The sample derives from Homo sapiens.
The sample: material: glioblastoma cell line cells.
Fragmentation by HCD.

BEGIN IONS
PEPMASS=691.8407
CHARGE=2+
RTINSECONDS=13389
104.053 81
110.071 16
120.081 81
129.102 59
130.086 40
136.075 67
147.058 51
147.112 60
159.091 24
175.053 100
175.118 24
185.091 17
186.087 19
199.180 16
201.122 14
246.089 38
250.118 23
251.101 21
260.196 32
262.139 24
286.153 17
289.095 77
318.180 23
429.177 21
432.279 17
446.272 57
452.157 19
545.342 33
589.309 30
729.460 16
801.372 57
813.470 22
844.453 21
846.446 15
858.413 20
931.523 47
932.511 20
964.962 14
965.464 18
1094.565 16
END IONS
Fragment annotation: 104.053 imm. M, 129.102 y1-H2O, 130.086 y1-NH3, 136.075 imm. Y, 147.058 a1, 147.112 y1, 159.091 imm. W, 175.053 b1, 251.101 internal YS, 260.196 y2, 286.153 internal VW, 289.095 b2, 446.272 y3, 452.157 b3, 545.342 y4, 729.460 y6, 931.523 y8
Assignment: [Carbamyl]-MNYSDAIVWLK [0.99]
Molecular formula: C63H95N15O18S | Calculated monoisotopic mass: 1381.6700 Da | Cleavages seen: 8 of 10 | From protein: Asparagine--tRNA ligase, cytoplasmic (NARS1, O43776) | Location: 391-401 | Observed mass: 1381.667 Da | Residues whose order the peaks leave open: S4-D5, A6-I7